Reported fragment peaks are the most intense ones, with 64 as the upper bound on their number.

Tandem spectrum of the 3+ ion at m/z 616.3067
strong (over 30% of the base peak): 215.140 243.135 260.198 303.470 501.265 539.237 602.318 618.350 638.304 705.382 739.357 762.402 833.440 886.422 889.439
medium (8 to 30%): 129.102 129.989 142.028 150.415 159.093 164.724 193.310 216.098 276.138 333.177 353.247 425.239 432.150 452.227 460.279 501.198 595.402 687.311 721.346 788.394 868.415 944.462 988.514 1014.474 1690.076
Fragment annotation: 260.198 -> y2 +LK; 460.279 -> y4 +AE; 618.350 -> y6 +GT; 705.382 -> y7 +S; 762.402 -> y8 +G; 833.440 -> y9 +A; 216.098 -> b2 +SQ; 539.237 -> b4 +WH; 638.304 -> b5 +V; 739.357 -> b6 +T; 886.422 -> b7 +F; 1014.474 -> b8 +Q; 129.102 -> y1-H2O; 944.462 -> y10-NH3; 721.346 -> b6-H2O; 868.415 -> b7-H2O; 215.140 -> int EL-CO; 243.135 -> int EL; 276.138 -> int FQ; 159.093 -> imm W
ID: SQWHVTFQAGSGTAELK (99%)
Modified residues: none
Formula: C82H123N23O26
Theoretical neutral mass: 1845.9010 Da
Precursor error: -1.5 ppm
Share of listed intensity explained: 60%
From protein: F-actin-capping protein subunit alpha (cpa, Q9W2N0)
Protein positions: 173-189
Taxon: Drosophila melanogaster
Measured neutral mass: 1845.898 Da
Order taken from the database: S1-Q2, W3-H4, G12-T13, A14-E15, L16-K17

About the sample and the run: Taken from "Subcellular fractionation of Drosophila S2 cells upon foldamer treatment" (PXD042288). The sample is from Drosophila melanogaster. Sample details: material: cultured cells; medium: Schneider's Drosophila medium; time: 48 h. The digestion used trypsin. Instrument = Q Exactive HF; fragmentation = HCD.